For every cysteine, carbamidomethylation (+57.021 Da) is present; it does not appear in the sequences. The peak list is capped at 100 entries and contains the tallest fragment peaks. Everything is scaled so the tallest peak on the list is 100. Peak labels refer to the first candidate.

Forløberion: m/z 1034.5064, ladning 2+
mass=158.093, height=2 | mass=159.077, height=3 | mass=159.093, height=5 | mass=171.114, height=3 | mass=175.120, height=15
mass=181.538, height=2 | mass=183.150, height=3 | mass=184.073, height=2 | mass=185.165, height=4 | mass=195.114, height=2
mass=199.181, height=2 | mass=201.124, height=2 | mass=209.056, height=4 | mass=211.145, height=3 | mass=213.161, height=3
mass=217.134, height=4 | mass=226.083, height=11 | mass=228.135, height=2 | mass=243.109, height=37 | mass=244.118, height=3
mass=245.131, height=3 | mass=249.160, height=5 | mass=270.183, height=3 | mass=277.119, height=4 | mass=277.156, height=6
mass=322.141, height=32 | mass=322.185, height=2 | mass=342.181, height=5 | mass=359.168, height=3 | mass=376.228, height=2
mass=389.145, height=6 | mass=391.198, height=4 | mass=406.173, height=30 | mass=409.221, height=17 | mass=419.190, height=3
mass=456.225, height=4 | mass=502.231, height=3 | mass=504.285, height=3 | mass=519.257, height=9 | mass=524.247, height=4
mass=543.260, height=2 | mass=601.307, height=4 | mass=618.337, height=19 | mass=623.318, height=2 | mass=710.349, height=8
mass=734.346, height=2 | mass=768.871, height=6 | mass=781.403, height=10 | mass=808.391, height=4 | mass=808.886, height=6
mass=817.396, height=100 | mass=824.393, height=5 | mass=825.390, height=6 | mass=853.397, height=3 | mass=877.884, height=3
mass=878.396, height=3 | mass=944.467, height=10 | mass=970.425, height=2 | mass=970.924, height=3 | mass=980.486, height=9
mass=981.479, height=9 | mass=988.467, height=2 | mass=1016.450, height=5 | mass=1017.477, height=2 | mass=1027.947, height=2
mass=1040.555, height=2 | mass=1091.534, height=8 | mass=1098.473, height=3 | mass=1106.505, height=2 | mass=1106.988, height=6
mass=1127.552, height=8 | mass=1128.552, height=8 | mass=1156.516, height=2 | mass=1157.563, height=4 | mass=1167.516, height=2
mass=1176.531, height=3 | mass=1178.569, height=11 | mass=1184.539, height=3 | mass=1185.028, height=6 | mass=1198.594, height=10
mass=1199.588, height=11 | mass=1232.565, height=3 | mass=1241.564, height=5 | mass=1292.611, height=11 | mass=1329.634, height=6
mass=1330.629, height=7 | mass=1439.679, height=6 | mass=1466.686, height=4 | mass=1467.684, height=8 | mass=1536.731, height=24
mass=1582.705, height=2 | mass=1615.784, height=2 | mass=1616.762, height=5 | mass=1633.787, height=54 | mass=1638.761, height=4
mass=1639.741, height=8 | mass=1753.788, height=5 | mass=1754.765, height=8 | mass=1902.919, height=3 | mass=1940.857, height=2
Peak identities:
* 175.120 = y1
* 618.337 = y5
* 781.403 = y6
* 944.467 = y7
* 1091.534 = y8
* 1178.569 = y9
* 1292.611 = y10
* 1439.679 = y11
* 1536.731 = y12
* 768.871 = y12 2+
* 1633.787 = y13
* 817.396 = y13 2+
* 159.077 = b2
* 322.141 = b3
* 158.093 = y1-NH3
* 601.307 = y5-NH3
* 1615.784 = y13-H2O
* 1616.762 = y13-NH3
* 808.391 = y13-H2O 2+
* 808.886 = y13-NH3 2+
* 183.150 = internal-LP-CO
* 195.114 = internal-PP
* 211.145 = internal-LP
* 217.134 = internal-PF-CO
* 245.131 = internal-PF
* 249.160 = internal-YL-CO
* 277.156 = internal-YL
* 342.181 = internal-PPF
* 456.225 = internal-PPFN
* 543.260 = internal-PPFNS
Sequence: TGYLPPFNSFYYPFAQR (confidence 0.99)
Modified residues: none; Explained intensity: 50%; Bonds covered: 12 of 16; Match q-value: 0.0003

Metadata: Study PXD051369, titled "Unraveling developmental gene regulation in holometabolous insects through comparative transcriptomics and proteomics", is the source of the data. Source organism: Bombyx mori. Digestion protease: trypsin. Instrument used: Orbitrap Exploris 480. Fragmentation used: HCD.